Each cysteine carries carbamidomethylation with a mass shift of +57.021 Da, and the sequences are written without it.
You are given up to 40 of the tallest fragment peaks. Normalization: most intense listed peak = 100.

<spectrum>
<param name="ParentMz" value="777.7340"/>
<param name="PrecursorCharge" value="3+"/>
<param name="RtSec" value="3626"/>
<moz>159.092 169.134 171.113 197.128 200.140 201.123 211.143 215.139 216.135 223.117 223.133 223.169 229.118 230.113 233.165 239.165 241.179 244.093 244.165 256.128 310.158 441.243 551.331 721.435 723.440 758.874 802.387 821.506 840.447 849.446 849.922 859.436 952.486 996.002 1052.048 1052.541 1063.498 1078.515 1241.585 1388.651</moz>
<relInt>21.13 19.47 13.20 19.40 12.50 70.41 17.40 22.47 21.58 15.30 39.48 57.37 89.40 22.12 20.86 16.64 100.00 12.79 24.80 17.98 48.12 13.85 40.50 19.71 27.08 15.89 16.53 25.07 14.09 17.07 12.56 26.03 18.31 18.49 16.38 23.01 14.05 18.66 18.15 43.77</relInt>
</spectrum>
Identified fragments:
229.118 → b2
201.123 → a2
1388.651 → y11
244.165 → y2
1052.541 → y18^2 iso1
1078.515 → y9
1241.585 → y10
849.446 → y7
802.387 → y13^2
1052.048 → y18^2
758.874 → y12^2
441.243 → y4-18
849.922 → y14-18^2
Best match: VELSSVISKFYNDYVQNTPK (confidence 0.90)
Modified residues: none
Calculated mass: 2330.1794 Da
Explained intensity: 35%
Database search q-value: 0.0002
Protein: Dolichyl-diphosphooligosaccharide--protein glycosyltransferase subunit DAD1 (Dad1, Q9VLM5)
Residues: 2-21
Protein's organism: Drosophila melanogaster

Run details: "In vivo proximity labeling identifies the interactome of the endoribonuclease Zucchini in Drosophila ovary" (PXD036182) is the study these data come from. Species of origin: Drosophila melanogaster. Recorded for this sample: material: ovary; extract: streptavidin-enriched biotinylated peptides. Enzymatic digestion was performed using trypsin. The mass spectrometer used was Orbitrap Eclipse, with HCD as the fragmentation method.